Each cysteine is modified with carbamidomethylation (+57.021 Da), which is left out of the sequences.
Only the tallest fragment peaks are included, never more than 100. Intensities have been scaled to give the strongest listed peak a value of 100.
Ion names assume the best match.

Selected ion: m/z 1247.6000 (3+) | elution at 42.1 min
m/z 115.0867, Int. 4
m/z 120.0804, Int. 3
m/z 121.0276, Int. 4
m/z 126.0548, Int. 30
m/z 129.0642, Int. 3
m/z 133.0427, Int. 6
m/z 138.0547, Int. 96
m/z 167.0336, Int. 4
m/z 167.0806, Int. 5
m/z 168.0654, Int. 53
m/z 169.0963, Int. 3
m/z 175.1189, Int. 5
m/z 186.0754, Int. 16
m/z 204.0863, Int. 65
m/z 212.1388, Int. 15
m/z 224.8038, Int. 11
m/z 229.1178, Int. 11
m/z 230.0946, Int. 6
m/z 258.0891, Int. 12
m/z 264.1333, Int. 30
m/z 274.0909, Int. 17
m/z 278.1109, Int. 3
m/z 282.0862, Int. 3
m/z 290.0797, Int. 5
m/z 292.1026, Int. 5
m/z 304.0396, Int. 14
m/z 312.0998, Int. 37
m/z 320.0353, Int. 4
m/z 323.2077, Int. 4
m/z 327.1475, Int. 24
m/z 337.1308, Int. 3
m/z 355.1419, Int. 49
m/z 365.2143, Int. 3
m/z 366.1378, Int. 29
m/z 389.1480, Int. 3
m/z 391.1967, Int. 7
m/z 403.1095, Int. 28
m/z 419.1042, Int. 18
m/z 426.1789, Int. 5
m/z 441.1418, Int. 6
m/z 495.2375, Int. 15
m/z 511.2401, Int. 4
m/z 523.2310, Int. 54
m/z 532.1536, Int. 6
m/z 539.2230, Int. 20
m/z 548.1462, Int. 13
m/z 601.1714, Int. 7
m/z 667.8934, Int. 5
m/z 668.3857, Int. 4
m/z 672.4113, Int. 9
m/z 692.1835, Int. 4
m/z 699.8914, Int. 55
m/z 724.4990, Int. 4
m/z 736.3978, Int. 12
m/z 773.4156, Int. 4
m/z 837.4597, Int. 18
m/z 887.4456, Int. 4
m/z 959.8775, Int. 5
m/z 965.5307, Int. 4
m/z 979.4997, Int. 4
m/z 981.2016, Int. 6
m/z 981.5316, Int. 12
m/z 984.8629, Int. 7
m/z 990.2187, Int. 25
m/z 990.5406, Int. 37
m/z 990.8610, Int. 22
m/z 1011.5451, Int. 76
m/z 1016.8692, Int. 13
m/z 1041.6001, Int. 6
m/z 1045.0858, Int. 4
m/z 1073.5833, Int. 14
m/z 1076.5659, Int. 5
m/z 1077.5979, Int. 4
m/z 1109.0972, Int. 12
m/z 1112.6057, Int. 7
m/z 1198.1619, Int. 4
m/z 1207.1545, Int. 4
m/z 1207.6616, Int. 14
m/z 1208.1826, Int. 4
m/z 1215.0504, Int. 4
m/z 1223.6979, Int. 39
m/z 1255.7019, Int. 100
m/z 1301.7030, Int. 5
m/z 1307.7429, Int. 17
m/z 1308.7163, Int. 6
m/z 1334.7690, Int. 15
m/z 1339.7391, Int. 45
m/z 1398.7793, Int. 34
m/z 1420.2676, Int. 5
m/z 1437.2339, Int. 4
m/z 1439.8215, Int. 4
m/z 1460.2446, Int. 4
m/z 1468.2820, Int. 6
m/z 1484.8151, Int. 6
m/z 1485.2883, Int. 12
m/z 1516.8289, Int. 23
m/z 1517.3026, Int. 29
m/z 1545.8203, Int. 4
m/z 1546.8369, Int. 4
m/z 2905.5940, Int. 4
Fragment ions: 175.1189 = y1+ | 736.3978 = y6+ | 1076.5659 = y9+ | 1301.7030 = y11+ | 1398.7793 = y12+ | 699.8914 = y12++ | 1545.8203 = y13+ | 773.4156 = y13++ | 1045.0858 = y18++ | 1073.5833 = y19++ | 1109.0972 = y20++ | 1207.1545 = y22++ | 1255.7019 = y23++ | 1339.7391 = y25++ | 1468.2820 = y27++ | 1516.8289 = y28++ | 1334.7690 = y12-CH4SO+ | 667.8934 = y12-CH4SO++ | 1198.1619 = y22-H2O++ | 1223.6979 = y23-CH4SO++ | 1307.7429 = y25-CH4SO++ | 133.0427 = a1+ | 323.2077 = internal-PPK | 355.1419 = internal-CPP | 365.2143 = internal-APPV | 389.1480 = internal-CVE | 426.1789 = internal-PCPA | 523.2310 = internal-PPCPA | 120.0804 = F immonium | 1546.8369 = y13+ 13C
Ranking: {"CCVECPPCPAPPVAGPSVFLFPPKPKDTLM(+15.99)ISR": "90%"}
Modifications: oxidation on M30; Cleavages seen: 14 of 32; Observed mass: 3739.778 Da

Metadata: Origin (species): Homo sapiens. Conditions of this sample: material: urine; clinical group: healthy; extract: protein fraction (ultrafiltration retentate, digested); fraction: fraction 6; method: LC-MS/MS, Q Exactive. Fragmentation was done with HCD.